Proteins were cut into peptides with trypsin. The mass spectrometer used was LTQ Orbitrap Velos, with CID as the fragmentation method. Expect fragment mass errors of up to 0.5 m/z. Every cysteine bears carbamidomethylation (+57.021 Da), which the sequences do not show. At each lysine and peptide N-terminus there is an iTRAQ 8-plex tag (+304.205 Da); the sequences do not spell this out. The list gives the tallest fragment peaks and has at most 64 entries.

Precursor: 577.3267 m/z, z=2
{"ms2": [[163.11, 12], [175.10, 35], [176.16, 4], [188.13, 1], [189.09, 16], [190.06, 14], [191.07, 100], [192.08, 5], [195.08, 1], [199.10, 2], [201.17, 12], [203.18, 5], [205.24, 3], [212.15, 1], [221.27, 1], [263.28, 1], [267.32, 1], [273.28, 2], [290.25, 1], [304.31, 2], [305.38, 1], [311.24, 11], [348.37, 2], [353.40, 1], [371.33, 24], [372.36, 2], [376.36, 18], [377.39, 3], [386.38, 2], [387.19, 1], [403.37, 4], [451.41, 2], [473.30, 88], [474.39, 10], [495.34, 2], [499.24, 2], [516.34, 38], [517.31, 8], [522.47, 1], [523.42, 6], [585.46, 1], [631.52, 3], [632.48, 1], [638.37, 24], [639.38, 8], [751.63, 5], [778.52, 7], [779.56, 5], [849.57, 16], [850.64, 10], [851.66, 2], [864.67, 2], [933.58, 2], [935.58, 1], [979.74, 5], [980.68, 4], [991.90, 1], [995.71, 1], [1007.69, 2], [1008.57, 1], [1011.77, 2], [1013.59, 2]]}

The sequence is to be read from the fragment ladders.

The precursor at m/z 577.3267, charge 2+, has a neutral mass of 1152.639 Da.

From a start of water plus a proton (19.018), the y ions read from the C-terminal end:
y1 175.10: +156.08 = R
y3 403.37: +228.27 = possibly D + L/I, or E + V, or M + P, or N + N (order not shown)
y4 516.34: +112.97 = L/I
y5 631.52: +115.18 = D
y6 778.52: +147.00 = F
Interval from the last y ion to the full peptide (MH+): 375.13 = A with the terminal +304.21

b series (read from the N-terminus; start 1.007, a proton):
b1 376.36: +375.35 = A with the terminal +304.21
b2 523.42: +147.06 = F
b3 638.37: +114.95 = D
b4 751.63: +113.26 = L/I
b5 864.67: +113.04 = L/I
b6 979.74: +115.07 = D
From the last b ion to the whole peptide (MH+, less water): 155.90 = R

Record: peptide AFDIIDR, matched; mass 1152.645 Da, calculated. The steps do not tell L from I, so the letters chosen there are not shown by the ladders.

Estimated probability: 99%
Peak assignments:
mz,ion
175.10,y1
273.28,y2-NH3
348.37,a1
376.36,b1
377.39,b1 13C
403.37,y3
495.34,a2
499.24,y4-NH3
516.34,y4
517.31,y4 13C
523.42,b2
631.52,y5
632.48,y5 13C
638.37,b3
639.38,b3 13C
751.63,b4
778.52,y6
864.67,b5
979.74,b6